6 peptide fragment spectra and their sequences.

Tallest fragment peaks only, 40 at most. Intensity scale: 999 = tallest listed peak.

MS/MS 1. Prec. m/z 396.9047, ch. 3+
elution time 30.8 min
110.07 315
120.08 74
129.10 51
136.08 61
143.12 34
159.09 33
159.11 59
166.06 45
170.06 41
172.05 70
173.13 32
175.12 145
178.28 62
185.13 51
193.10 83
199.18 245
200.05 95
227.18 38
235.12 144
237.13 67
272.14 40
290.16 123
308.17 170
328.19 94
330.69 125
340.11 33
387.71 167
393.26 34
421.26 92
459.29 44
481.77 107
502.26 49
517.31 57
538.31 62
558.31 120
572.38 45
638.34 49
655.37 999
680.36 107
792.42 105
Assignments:
Imm-H 110.07
Imm-F 120.08
y1 175.12
int(IA) 185.13
a2 199.18
b2 227.18
int(HP) 235.12
int(VH) 237.13
int(AVH) 308.17
y5++ 328.19
y3 421.26
y8++ 481.77
y9++ 538.31
y4 558.31
y5-NH3 638.34
y5 655.37
y6 792.42
Proposed peptide: IIAVHPHFVR
Match confidence: 0.99
Explained intensity: 66% | Cleavages seen: 7 of 9 | Protein match: Vacuolar protein sorting-associated protein 41 homolog (VPS41, P49754)

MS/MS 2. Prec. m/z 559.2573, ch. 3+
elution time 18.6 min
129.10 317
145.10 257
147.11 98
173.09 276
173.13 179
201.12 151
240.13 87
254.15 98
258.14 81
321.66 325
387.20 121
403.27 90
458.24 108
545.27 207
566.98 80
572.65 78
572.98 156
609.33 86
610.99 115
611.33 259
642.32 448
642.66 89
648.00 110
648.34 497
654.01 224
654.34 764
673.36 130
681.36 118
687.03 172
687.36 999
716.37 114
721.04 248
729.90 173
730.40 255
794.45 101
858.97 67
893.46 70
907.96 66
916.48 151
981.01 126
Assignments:
a2 173.09
y6++ 321.66
y3 387.20
y4 458.24
y5 545.27
y6 642.32
Proposed peptide: EALC(cam)KEESSPSAPDR
Match confidence: 0.90
Explained intensity: 18% | Cleavages seen: 4 of 14 | Protein match: EF-hand calcium-binding domain-containing protein 4B (CRACR2A, Q9BSW2)

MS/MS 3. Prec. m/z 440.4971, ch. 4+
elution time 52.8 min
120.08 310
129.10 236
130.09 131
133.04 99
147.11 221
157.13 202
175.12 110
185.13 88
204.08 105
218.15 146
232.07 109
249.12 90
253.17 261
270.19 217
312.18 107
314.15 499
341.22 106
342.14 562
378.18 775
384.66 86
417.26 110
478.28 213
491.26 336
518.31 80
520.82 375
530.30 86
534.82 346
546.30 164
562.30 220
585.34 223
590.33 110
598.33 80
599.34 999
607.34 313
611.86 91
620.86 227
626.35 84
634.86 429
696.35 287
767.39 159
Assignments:
Imm-F 120.08
y1-H2O 129.10
y1-NH3 130.09
Imm-C(cam) 133.04
y1 147.11
int(AI-CO) 157.13
int(AI) 185.13
int(C(cam)A-CO) 204.08
y2 218.15
int(C(cam)A) 232.07
b2-NH3 253.17
b2 270.19
y3 378.18
b3 417.26
b8++ 478.28
y4 491.26
a4 518.31
b9++ 534.82
b4 546.30
y5 562.30
b10-H2O++ 590.33
y11-H2O++ 598.33
b10++ 599.34
y11++ 607.34
b11++ 634.86
Proposed peptide: LRFEPVRGLEAIC(cam)AK
Match confidence: 0.99
Explained intensity: 67% | Cleavages seen: 10 of 14 | Protein match: Delta(24)-sterol reductase (DHCR24, Q15392)

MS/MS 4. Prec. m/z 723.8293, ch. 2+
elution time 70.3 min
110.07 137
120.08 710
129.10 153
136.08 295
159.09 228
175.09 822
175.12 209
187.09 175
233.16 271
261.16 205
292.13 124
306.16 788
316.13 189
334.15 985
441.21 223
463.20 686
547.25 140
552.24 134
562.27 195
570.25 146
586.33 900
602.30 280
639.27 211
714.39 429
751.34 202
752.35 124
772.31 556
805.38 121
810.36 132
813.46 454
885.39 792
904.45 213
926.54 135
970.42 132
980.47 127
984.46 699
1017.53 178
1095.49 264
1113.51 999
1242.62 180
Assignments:
Imm-F 120.08
y1 175.12
y4 547.25
y6 751.34
Proposed peptide: (pyro)-QLLDNEGFEQDR
Match confidence: 0.90
Explained intensity: 9% | Cleavages seen: 3 of 11 | Protein match: TBC1 domain family member 9 (TBC1D9, Q6ZT07)

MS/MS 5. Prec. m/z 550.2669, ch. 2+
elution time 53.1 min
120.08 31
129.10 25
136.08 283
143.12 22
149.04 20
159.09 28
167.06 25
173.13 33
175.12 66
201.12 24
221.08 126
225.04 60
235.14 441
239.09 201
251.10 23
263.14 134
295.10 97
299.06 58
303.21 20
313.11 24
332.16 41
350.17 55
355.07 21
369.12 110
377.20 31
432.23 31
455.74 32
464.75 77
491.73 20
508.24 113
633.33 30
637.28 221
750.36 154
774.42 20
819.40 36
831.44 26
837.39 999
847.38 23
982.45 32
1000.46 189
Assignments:
Imm-Y 136.08
int(SL-CO) 173.13
y1 175.12
int(SL) 201.12
a2 235.14
int(YS) 251.10
b2 263.14
b3-H2O 332.16
b3 350.17
y3 377.20
y8-H2O++ 491.73
y4 508.24
y5 637.28
y6 750.36
y7 837.39
y8-H2O 982.45
y8 1000.46
Proposed peptide: VYSLEMMAR
Match confidence: 0.99
Explained intensity: 71% | Cleavages seen: 7 of 8 | Protein match: Ras and Rab interactor 3 (RIN3, Q8TB24)

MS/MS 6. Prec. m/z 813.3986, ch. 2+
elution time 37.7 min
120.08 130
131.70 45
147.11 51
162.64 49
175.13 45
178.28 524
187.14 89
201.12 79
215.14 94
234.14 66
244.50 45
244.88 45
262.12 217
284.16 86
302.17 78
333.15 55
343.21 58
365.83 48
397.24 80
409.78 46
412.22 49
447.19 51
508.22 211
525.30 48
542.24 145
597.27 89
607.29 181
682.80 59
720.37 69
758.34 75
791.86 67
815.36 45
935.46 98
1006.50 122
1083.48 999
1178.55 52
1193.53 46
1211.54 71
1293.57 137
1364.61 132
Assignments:
a2 187.14
int(LS) 201.12
b2 215.14
b3-H2O 284.16
b3 302.17
y3 343.21
b4-H2O 397.24
b5-H2O 525.30
y13++ 542.24
y14-H2O++ 597.27
y8 758.34
y9 815.36
y13 1083.48
y14-H2O 1193.53
y14 1211.54
Proposed peptide: TLSLQPGGGGGGGEDAPR
Match confidence: 0.90
Explained intensity: 45% | Cleavages seen: 7 of 17 | Protein match: Adhesion G protein-coupled receptor B2 (ADGRB2, O60241)

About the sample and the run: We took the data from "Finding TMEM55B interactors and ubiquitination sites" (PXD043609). The sample comes from Homo sapiens. Recorded for this sample: strain: U2OS; material: cells; genotype: overexpression of TMEM55B-GFP; extract: GFP immunoprecipitation, gel bands. The proteins underwent trypsin digestion. Fragmentation by HCD; spectra measured on Orbitrap Fusion Lumos.